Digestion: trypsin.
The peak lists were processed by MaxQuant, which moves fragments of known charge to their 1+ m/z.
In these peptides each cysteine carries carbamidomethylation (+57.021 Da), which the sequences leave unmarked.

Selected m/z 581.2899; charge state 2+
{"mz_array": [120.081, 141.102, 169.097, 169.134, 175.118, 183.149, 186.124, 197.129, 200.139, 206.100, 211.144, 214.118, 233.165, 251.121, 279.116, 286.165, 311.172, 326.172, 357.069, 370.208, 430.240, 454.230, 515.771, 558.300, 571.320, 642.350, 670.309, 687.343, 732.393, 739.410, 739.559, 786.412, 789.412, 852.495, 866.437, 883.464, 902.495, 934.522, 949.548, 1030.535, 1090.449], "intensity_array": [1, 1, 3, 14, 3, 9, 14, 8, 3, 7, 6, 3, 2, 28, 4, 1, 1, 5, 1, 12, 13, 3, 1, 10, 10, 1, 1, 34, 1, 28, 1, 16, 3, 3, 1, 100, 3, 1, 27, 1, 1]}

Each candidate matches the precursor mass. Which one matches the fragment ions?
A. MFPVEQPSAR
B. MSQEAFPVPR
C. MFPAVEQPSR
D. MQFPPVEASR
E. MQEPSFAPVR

Candidate A: MFPVEQPSAR. b and y ion matches: 9 for A, 3 for B, 6 for C, 3 for D and 3 for E.

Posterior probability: 99%
Peak annotations: F immonium 120.081, int(PV-CO) 169.134, y(1) 175.118, int(PV) 197.129, a(2) 251.121, b(2) 279.116, int(PVE) 326.172, y(4) 430.240, int(PVEQ) 454.230, y(9) 2+ 515.771, y(5) 558.300, y(6)-NH3 670.309, y(6) 687.343, y(7) 786.412, y(8)-NH3 866.437, y(8) 883.464, y(9) 1030.535